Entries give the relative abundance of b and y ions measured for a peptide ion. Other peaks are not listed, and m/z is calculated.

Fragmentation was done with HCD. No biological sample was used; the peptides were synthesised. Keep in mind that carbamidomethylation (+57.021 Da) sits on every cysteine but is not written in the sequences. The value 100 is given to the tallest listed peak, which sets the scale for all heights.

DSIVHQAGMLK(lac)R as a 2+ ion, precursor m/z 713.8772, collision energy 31
BEGIN PEAKS
175.12 30% [y1]
203.07 13% [b2]
316.15 62% [b3]
374.21 1% [y6^2]
375.24 11% [y2]
415.22 12% [b4]
470.22 1% [b9^2]
488.32 9% [y3]
506.77 95% [y8^2]
552.28 30% [b5]
556.31 26% [y9^2]
612.85 6% [y10^2]
619.36 5% [y4]
626.82 1% [b11^2]
656.36 8% [y11^2]
676.38 46% [y5]
680.34 23% [b6]
747.42 79% [y6]
751.37 12% [b7]
808.39 3% [b8]
875.48 100% [y7]
939.44 4% [b9]
1012.54 98% [y8]
1052.52 6% [b10]
1111.60 23% [y9]
1224.69 1% [y10]
1252.64 2% [b11]
END PEAKS

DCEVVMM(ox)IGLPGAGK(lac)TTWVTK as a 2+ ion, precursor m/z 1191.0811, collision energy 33
BEGIN PEAKS
147.11 3% [y1]
248.16 9% [y2]
347.23 5% [y3]
533.31 8% [y4]
609.33 1% [y11^2]
634.36 8% [y5]
735.40 11% [y6]
935.52 2% [y7]
992.54 9% [y8]
1051.43 3% [b9]
1053.55 3% [y19^2]
1063.58 4% [y9]
1120.60 5% [y10]
1217.65 100% [y11]
1330.74 8% [y12]
1387.76 27% [y13]
1500.84 9% [y14]
1647.88 2% [y15]
1778.92 3% [y16]
1877.99 1% [y17]
END PEAKS

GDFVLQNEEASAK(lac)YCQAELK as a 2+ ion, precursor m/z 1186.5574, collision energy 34
BEGIN PEAKS
147.11 19% [y1]
260.20 18% [y2]
320.12 100% [b3]
389.24 14% [y3]
419.19 66% [b4]
460.28 19% [y4]
END PEAKS

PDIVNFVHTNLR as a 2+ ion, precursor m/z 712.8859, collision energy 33
BEGIN PEAKS
175.12 57% [y1]
213.09 98% [b2]
326.17 82% [b3]
425.24 13% [b4]
503.29 27% [y4]
550.30 13% [y9^2]
606.85 12% [y10^2]
640.35 61% [y5]
686.35 15% [b6]
739.42 41% [y6]
886.49 33% [y7]
1000.53 100% [y8]
1099.60 57% [y9]
1212.68 13% [y10]
1327.71 14% [y11]
END PEAKS

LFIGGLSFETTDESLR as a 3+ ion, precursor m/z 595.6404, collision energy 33
BEGIN PEAKS
175.12 26% [y1]
261.16 100% [b2]
288.20 6% [y2]
374.24 4% [b3]
375.24 20% [y3]
488.29 3% [b5]
504.28 32% [y4]
619.30 30% [y5]
720.35 14% [y6]
821.40 17% [y7]
950.44 14% [y8]
1097.51 11% [y9]
1184.54 15% [y10]
1411.67 5% [y13]
END PEAKS

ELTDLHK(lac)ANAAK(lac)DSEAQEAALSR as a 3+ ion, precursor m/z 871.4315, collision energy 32
BEGIN PEAKS
175.12 66% [y1]
243.13 9% [b2]
262.15 53% [y2]
344.18 12% [b3]
375.24 40% [y3]
423.23 2% [y8^2]
446.27 32% [y4]
459.21 8% [b4]
517.31 48% [y5]
531.26 6% [y10^2]
547.78 8% [b9^2]
583.30 7% [b10^2]
618.81 11% [b11^2]
646.35 39% [y6]
688.84 13% [y12^2]
709.35 12% [b6]
774.41 74% [y7]
776.39 8% [b13^2]
845.45 100% [y8]
852.41 2% [y16^2]
909.47 21% [b7]
952.47 1% [y17^2]
974.49 34% [y9]
1061.52 59% [y10]
1077.54 8% [y19^2]
1094.55 2% [b9]
1119.53 3% [b20^2]
1165.58 16% [b10]
1176.55 64% [y11]
1185.58 2% [y21^2]
1219.59 19% [b22^2]
1236.62 29% [b11]
1376.67 26% [y12]
1436.74 9% [b12]
1447.70 5% [y13]
1632.78 2% [y15]
1638.80 5% [b14]
1903.94 2% [y17]
END PEAKS

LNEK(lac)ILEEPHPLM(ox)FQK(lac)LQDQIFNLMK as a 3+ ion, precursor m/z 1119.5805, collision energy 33
BEGIN PEAKS
147.11 35% [y1]
228.13 87% [b2]
278.15 30% [y2]
357.18 81% [b3]
391.24 31% [y3]
505.28 47% [y4]
557.29 100% [b4]
652.35 64% [y5]
670.38 37% [b5]
893.49 30% [y7]
912.50 18% [b7]
954.48 13% [b15^2]
993.02 12% [y15^2]
1008.52 40% [y8]
1041.54 22% [y16^2]
1041.55 22% [b8]
1110.07 20% [y17^2]
1136.58 42% [y9]
1158.60 61% [y18^2]
1223.12 12% [y19^2]
1249.66 39% [y10]
1287.64 21% [y20^2]
1344.18 32% [y21^2]
1400.72 26% [y22^2]
1449.78 18% [y11]
END PEAKS

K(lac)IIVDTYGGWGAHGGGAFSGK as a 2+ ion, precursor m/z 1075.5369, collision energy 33
BEGIN PEAKS
147.11 5% [y1]
204.13 7% [y2]
291.17 14% [y3]
314.21 100% [b2]
427.29 63% [b3]
438.23 12% [y4]
526.36 7% [b4]
566.29 6% [y6]
623.31 6% [y7]
680.34 39% [y8]
704.82 6% [y15^2]
812.86 6% [y17^2]
817.40 36% [y9]
888.43 10% [y10]
918.94 7% [y19^2]
945.45 22% [y11]
1131.53 9% [y12]
1188.55 17% [y13]
1245.58 56% [y14]
1408.64 28% [y15]
1470.74 5% [b13]
1509.69 19% [y16]
1624.71 36% [y17]
1723.78 20% [y18]
1836.87 11% [y19]
END PEAKS

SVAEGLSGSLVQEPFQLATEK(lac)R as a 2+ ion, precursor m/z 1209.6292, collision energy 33
BEGIN PEAKS
175.12 14% [y1]
187.11 9% [b2]
258.14 10% [b3]
375.24 20% [y2]
387.19 5% [b4]
444.21 5% [b5]
504.28 6% [y3]
557.29 5% [b6]
605.33 15% [y4]
644.33 3% [b7]
676.36 22% [y5]
701.35 4% [b8]
788.38 5% [b9]
789.45 14% [y6]
901.46 2% [b10]
917.51 10% [y7]
1000.53 3% [b11]
1064.57 5% [y8]
1161.63 100% [y9]
1257.63 3% [b13]
1290.67 32% [y10]
1418.73 45% [y11]
1517.80 32% [y12]
1630.88 12% [y13]
1717.91 6% [y14]
1774.93 15% [y15]
1861.97 16% [y16]
END PEAKS

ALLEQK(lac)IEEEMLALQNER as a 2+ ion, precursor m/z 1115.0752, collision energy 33
BEGIN PEAKS
175.12 68% [y1]
185.13 43% [b2]
298.21 35% [b3]
418.20 17% [y3]
546.26 36% [y4]
659.35 67% [y5]
730.38 88% [y6]
755.43 22% [b6]
843.47 29% [y7]
974.51 25% [y8]
1103.55 44% [y9]
1232.59 36% [y10]
1361.64 100% [y11]
1474.72 89% [y12]
1674.84 30% [y13]
END PEAKS

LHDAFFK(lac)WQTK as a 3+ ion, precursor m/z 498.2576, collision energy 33
BEGIN PEAKS
147.11 18% [y1]
219.11 2% [b4^2]
248.16 38% [y2]
251.15 41% [b2]
281.65 3% [y4^2]
366.18 44% [b3]
366.18 44% [b6^2]
376.22 23% [y3]
381.71 7% [y5^2]
437.21 52% [b4]
455.25 2% [y6^2]
562.30 100% [y4]
564.30 3% [y8^2]
584.28 66% [b5]
731.35 35% [b6]
762.41 49% [y5]
909.48 8% [y6]
931.47 10% [b7]
1117.55 1% [b8]
END PEAKS

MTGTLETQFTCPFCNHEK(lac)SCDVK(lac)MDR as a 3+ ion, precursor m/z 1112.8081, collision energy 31
BEGIN PEAKS
175.12 99% [y1]
233.10 39% [b2]
290.12 13% [b3]
290.15 28% [y2]
391.16 94% [b4]
421.19 43% [y3]
504.25 45% [b5]
621.30 37% [y4]
633.29 35% [b6]
720.37 39% [y5]
734.34 19% [b7]
862.40 16% [b8]
963.40 4% [b16^2]
995.43 10% [y7]
1009.47 7% [b9]
1082.46 19% [y8]
1110.51 1% [b10]
1164.48 6% [y17^2]
1251.51 100% [b20^2]
1282.58 6% [y9]
END PEAKS

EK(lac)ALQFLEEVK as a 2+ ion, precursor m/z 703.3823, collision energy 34
BEGIN PEAKS
147.11 69% [y1]
246.18 51% [y2]
330.17 54% [b2]
375.22 22% [y3]
401.20 50% [b3]
504.27 53% [y4]
514.29 4% [b4]
516.27 3% [b8^2]
617.35 43% [y5]
642.35 3% [b5]
764.42 87% [y6]
789.41 8% [b6]
892.48 58% [y7]
902.50 4% [b7]
1005.56 56% [y8]
1076.60 100% [y9]
END PEAKS